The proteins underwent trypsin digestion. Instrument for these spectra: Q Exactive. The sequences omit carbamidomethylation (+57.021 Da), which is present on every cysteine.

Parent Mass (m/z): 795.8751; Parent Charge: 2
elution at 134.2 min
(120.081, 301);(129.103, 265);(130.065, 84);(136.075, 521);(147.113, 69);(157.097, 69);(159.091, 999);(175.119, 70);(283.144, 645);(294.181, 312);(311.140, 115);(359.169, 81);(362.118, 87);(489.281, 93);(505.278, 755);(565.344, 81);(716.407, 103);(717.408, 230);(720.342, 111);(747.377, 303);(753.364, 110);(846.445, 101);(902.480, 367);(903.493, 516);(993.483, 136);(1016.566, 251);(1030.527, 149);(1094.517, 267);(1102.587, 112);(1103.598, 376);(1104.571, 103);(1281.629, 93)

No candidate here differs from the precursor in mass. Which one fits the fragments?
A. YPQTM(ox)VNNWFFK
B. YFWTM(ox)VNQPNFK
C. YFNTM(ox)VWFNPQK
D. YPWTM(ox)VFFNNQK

B
Matched b and y fragment ions: 2 for A, 8 for B, 2 for C and 1 for D.

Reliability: confident
Matched peaks:
W immonium	159.091
y4	505.278
a2	283.144
Y immonium	136.075
y2	294.181
y6	747.377
F immonium	120.081
y9	1094.517
y1-H2O	129.103
y9-CH4SO	1030.527
y8	993.483
b2	311.140
y7	846.445
int(PNF)	359.169
y1	147.113